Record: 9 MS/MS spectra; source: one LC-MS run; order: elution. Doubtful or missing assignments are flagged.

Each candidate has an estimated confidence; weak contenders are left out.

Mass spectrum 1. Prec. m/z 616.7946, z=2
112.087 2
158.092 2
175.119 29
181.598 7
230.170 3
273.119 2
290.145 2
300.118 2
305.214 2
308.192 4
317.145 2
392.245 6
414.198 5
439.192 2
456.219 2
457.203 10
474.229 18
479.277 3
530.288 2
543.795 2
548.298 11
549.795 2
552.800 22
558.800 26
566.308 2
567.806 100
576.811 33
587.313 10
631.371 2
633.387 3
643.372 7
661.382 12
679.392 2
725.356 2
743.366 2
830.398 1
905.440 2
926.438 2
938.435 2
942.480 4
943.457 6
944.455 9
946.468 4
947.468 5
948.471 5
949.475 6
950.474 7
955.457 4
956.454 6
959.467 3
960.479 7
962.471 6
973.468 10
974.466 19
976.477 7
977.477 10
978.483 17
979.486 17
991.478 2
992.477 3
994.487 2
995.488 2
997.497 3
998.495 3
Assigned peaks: 175.119 is y1; 290.145 is y2; 474.229 is y4; 587.313 is y5; 392.245 is b1; 479.277 is b2; 158.092 is y1-NH3; 273.119 is y2-NH3; 456.219 is y4-H2O; 457.203 is y4-NH3; 743.366 is y7-H3PO4; 548.298 is b3-H3PO4; 661.382 is b4-H3PO4; 567.806 is parent-H3PO4²⁺; 300.118 is PSD internal; 112.087 is imm(R-NH3); 305.214 is whole tag
Suggested sequence: [+304.2071]-SSS[+79.9663]LPSDR
Confidence: 90%
Protein match: DENN domain-containing protein 4C (Dennd4c, A6H8H2); Precursor neutral mass: 1231.575 Da

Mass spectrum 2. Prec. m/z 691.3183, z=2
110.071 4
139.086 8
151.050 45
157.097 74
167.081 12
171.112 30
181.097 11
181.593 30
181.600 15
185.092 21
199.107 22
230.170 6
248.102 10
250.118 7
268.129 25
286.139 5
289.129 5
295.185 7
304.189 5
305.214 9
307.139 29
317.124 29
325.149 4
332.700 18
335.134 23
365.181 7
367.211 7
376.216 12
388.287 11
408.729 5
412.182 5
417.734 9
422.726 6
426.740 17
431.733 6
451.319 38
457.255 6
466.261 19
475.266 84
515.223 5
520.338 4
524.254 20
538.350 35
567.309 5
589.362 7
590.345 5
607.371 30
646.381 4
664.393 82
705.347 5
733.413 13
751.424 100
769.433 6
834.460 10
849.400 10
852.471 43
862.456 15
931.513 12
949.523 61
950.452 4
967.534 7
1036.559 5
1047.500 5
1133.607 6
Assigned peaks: 451.319 is y1; 538.350 is y2; 849.400 is y5; 520.338 is y2-H2O; 664.393 is y4-H3PO4; 332.700 is y4-H3PO4²⁺; 751.424 is y5-H3PO4; 376.216 is y5-H3PO4²⁺; 515.223 is b4-H2O; 305.214 is whole tag
Suggested sequence: [+42.0106]-PILS[+79.9663]SS[+79.9663]GSK[+304.2071]
Confidence: 25%
Precursor neutral mass: 1380.622 Da

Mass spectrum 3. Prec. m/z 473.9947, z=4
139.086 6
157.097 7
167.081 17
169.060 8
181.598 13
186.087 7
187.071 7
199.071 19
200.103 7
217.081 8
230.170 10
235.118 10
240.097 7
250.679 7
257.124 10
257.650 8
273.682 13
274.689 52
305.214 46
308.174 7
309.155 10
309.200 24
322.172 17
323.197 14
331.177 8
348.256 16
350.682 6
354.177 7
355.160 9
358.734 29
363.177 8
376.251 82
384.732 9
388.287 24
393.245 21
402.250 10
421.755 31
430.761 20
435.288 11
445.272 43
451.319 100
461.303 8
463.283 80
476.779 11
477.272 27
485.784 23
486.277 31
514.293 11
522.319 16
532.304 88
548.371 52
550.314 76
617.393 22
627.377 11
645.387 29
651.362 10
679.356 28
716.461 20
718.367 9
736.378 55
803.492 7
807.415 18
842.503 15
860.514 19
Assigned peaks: 451.319 is y1; 548.371 is y2; 274.689 is y2²⁺; 376.251 is b1; 463.283 is b2; 550.314 is b3; 679.356 is b4; 736.378 is b5; 807.415 is b6; 617.393 is y3-H3PO4; 309.200 is y3-H3PO4²⁺; 716.461 is y4-H3PO4; 358.734 is y4-H3PO4²⁺; 803.492 is y5-H3PO4; 402.250 is y5-H3PO4²⁺; 860.514 is y6-H3PO4; 430.761 is y6-H3PO4²⁺; 445.272 is b2-H2O; 532.304 is b3-H2O; 718.367 is b5-H2O; 348.256 is a1; 435.288 is a2; 522.319 is a3; 651.362 is a4; 169.060 is EG-H2O internal; 186.087 is QG internal; 187.071 is EG internal; 199.071 is SE-H2O internal; 200.103 is AQ internal; 217.081 is SE internal; 257.124 is GAQ internal; 305.214 is whole tag
Suggested sequence: [+304.2071]-ASSEGAQGSVS[+79.9663]PK[+304.2071]
Confidence: 99%
Protein match: LIM domain-binding protein 3 (Ldb3, Q9JKS4); Precursor neutral mass: 1891.950 Da

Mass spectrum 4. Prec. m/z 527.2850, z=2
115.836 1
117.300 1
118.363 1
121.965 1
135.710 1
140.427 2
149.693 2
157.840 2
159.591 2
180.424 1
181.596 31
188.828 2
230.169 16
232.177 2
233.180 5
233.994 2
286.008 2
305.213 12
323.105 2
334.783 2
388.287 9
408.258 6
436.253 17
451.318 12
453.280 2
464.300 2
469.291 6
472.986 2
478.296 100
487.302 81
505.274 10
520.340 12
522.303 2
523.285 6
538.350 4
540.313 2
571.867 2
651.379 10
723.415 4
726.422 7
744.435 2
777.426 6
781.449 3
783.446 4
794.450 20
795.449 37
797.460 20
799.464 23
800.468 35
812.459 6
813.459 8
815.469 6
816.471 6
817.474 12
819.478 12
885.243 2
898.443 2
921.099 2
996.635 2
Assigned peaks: no ion series assigned
Suggested sequence: no confident match
Precursor neutral mass: 1052.555 Da

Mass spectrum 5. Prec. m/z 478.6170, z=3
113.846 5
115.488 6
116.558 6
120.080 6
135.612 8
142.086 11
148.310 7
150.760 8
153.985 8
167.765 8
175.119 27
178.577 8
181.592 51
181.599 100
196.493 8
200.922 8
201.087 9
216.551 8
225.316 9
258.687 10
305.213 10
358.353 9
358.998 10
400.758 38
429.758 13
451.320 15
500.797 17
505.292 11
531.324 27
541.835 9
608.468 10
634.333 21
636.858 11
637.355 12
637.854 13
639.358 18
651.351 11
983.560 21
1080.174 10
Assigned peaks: 175.119 is y1; 531.324 is y5; 400.758 is y7²⁺; 500.797 is y9²⁺; 505.292 is b2; 634.333 is b3; 983.560 is y9-NH3; 305.213 is whole tag
Suggested sequence: [+304.2071]-EAELRSGIVR
Confidence: 85%
Protein match: Long-chain-fatty-acid--CoA ligase 1 (Acsl1, P41216); Precursor neutral mass: 1432.829 Da

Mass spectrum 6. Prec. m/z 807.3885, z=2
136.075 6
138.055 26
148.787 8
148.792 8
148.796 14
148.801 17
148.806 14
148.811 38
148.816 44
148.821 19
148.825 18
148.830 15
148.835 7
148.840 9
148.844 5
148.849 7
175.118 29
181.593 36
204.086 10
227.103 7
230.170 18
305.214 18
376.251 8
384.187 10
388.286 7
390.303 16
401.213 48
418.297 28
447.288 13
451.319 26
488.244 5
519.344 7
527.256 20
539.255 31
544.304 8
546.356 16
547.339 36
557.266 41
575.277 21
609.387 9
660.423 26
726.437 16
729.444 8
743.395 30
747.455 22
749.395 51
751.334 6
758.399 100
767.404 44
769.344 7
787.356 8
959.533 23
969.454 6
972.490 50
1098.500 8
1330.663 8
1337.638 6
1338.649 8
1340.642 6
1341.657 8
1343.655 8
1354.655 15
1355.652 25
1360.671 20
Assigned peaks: 175.118 is y1; 401.213 is y3; 488.244 is y4; 418.297 is b1; 547.339 is b2; 660.423 is b3; 747.455 is b4; 959.533 is b6; 384.187 is y3-NH3; 557.266 is y5-H3PO4; 769.344 is y7-H3PO4; 969.454 is y9-H3PO4; 1098.500 is y10-H3PO4; 729.444 is b4-H2O; 390.303 is a1; 519.344 is a2; 758.399 is parent-H3PO4²⁺; 305.214 is whole tag
Suggested sequence: [+304.2071]-LEISPDS[+79.9663]SPER
Confidence: 60%
Alternatives: [+304.2071]-LEISPDSS[+79.9663]PER 35%
The doubt is over which residue is modified.
Protein match: Plakophilin-2 (Pkp2, Q9CQ73); Precursor neutral mass: 1612.762 Da

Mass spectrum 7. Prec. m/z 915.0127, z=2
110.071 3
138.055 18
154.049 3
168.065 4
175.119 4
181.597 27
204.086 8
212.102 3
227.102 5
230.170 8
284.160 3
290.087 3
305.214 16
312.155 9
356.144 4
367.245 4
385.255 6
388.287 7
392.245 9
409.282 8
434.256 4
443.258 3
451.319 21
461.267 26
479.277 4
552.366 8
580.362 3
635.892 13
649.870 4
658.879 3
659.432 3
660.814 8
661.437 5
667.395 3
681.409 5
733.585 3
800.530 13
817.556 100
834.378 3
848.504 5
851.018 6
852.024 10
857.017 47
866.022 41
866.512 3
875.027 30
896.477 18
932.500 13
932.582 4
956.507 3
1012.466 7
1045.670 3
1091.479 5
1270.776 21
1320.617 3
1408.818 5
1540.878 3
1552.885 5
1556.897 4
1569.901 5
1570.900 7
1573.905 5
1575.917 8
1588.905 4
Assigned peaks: 451.319 is y1; 817.556 is y4; 932.582 is y5; 1045.670 is y6; 1270.776 is y8; 635.892 is y8²⁺; 392.245 is b1; 1012.466 is b6; 800.530 is y4-NH3; 461.267 is b2-H3PO4; 866.022 is parent-H3PO4²⁺; 367.245 is PLR internal; 305.214 is whole tag
Suggested sequence: [+304.2071]-SS[+79.9663]PQLDPLRK[+304.2071]
Confidence: 99%
Protein match: Protein LSM14 homolog A (Lsm14a, Q8K2F8); Precursor neutral mass: 1828.011 Da

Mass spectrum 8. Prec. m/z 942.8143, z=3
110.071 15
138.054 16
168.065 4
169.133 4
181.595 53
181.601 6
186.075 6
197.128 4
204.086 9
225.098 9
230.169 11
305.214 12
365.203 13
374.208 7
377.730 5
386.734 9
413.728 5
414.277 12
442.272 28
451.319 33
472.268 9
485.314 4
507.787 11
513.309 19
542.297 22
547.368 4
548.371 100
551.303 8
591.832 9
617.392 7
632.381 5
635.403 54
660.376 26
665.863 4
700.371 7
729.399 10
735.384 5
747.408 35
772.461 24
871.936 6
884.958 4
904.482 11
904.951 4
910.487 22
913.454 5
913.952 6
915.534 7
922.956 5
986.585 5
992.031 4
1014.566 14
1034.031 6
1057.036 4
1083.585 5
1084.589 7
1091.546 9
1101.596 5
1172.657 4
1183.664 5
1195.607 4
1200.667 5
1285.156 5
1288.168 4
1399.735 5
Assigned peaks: 451.319 is y1; 548.371 is y2; 635.403 is y3; 772.461 is y4; 386.734 is y4²⁺; 986.585 is y6; 1172.657 is y8; 665.863 is y10²⁺; 442.272 is b1; 513.309 is b2; 660.376 is b3; 747.408 is b4; 374.208 is b4²⁺; 472.268 is b6²⁺; 1014.566 is b7; 507.787 is b7²⁺; 1101.596 is b8; 551.303 is b8²⁺; 1200.667 is b9; 617.392 is y3-H2O; 377.730 is y4-H2O²⁺; 1399.735 is y11-H3PO4; 700.371 is y11-H3PO4²⁺; 729.399 is b4-H2O; 365.203 is b4-H2O²⁺; 413.728 is b5-H2O²⁺; 1083.585 is b8-H2O; 542.297 is b8-H2O²⁺; 591.832 is b9-H2O²⁺; 735.384 is b12-H3PO4²⁺; 871.936 is b15-H3PO4²⁺; 414.277 is a1; 485.314 is a2; 632.381 is a3; 169.133 is PV-CO internal; 197.128 is PV internal; 225.098 is HS internal; 110.071 is imm(H); 305.214 is whole tag; 1084.589 is b8-H2O 13C
Suggested sequence: [+304.2071]-HAFSPVASVES[+79.9663]ASGETLHSPK[+304.2071]
Confidence: 85%
Alternatives: [+304.2071]-HAFSPVASVESAS[+79.9663]GETLHSPK[+304.2071] 10%
The doubt is over which residue is modified.
Protein match: Alpha-2-HS-glycoprotein (Ahsg, P29699); Precursor neutral mass: 2825.421 Da

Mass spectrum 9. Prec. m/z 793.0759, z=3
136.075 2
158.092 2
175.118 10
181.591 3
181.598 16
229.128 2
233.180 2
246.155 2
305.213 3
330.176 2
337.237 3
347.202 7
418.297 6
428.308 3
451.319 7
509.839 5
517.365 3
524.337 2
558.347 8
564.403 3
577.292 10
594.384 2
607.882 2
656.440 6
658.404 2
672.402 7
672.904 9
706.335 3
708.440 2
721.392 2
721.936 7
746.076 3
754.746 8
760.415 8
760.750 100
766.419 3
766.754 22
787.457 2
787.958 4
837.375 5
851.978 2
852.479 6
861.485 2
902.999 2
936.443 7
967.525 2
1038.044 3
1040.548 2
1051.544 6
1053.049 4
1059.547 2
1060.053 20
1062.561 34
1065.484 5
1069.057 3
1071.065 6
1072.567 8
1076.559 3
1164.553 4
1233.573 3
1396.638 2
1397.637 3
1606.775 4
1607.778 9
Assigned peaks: 175.118 is y1; 246.155 is y2; 347.202 is y3; 577.292 is y5; 706.335 is y6; 837.375 is y7; 936.443 is y8; 1065.484 is y9; 1164.553 is y10; 418.297 is b1; 517.365 is b2; 337.237 is b3²⁺; 721.392 is b9²⁺; 158.092 is y1-NH3; 229.128 is y2-NH3; 330.176 is y3-NH3; 1233.573 is y11-H3PO4; 1396.638 is y12-H3PO4; 1606.775 is y14-H3PO4; 656.440 is b3-NH3; 558.347 is b7-H3PO4²⁺; 607.882 is b8-H3PO4²⁺; 672.402 is b9-H3PO4²⁺; 721.936 is b10-H3PO4²⁺; 787.457 is b11-H3PO4²⁺; 851.978 is b12-H3PO4²⁺; 760.415 is parent-H3PO4³⁺; 136.075 is imm(Y); 305.213 is whole tag; 672.904 is b9-H3PO4²⁺ 13C; 787.958 is b11-H3PO4²⁺ 13C; 1397.637 is y12-H3PO4 13C
Suggested sequence: [+304.2071]-LVRPLYS[+79.9663]VEVMETETAR
Confidence: 99%
Protein match: Titin (Ttn, A2ASS6); Precursor neutral mass: 2376.206 Da

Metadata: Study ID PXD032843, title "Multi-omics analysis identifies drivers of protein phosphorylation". The sample comes from Mus musculus. The study asks which genetic factors drive protein phosphorylation across genetically diverse mice. Heart, kidney and liver from one male and one female mouse of each of 58 Collaborative Cross strains were profiled for proteins, phosphopeptides and transcripts. Phosphorylation QTL were mapped and mediation analysis identified kinases and other regulators. Each run is a TMT multiplex of many mice. Conditions of this sample: strain: Collaborative Cross strains (mixed in multiplex); material: heart; treatment: fasted 6 hours; extract: Fe-NTA phosphopeptide enrichment; multiplexed samples: male and female mice of 58 Collaborative Cross strains plus pooled reference. Enzyme used for proteolysis: trypsin. Note that fragmentation was by HCD.